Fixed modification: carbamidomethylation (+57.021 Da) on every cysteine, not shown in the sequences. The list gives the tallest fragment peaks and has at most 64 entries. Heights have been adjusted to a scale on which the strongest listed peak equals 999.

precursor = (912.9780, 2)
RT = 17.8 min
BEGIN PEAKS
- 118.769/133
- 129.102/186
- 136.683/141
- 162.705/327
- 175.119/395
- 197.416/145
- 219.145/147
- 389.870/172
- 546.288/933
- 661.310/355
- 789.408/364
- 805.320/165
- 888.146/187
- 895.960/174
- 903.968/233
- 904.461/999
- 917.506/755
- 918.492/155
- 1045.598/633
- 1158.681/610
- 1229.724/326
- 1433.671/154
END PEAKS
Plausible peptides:
1) GSSNSYAIKKKDELER (very strong, 99%)
Modified residues: none
Molecular formula: C77H129N23O28
Calculated mass: 1823.9377 Da
Error: +2.0 ppm
Bond coverage: 8 of 15
From protein: Small ribosomal subunit protein uS7 (RPS5, P46782)
Location: 183-198
Organism: Homo sapiens
Neutral mass: 1823.941 Da
Order taken from the database: G1-Y6, E13-E15
Labelled peaks:
175.12 → y1
546.29 → y4
661.31 → y5
789.41 → y6
917.51 → y7
1045.60 → y8
1158.68 → y9
1229.72 → y10
903.97 → precursor-H2O(2+)
904.46 → precursor-NH3(2+)

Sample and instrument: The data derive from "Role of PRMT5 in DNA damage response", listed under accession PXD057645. The origin of the sample is Homo sapiens. The study examines PRMT5, a symmetric arginine dimethyltransferase, and its interacting nuclear and mitochondrial proteins in human cells, and evaluates arginine methylation of these partners. Enzyme: trypsin. Fragmentation by HCD; spectra measured on Orbitrap Exploris 240.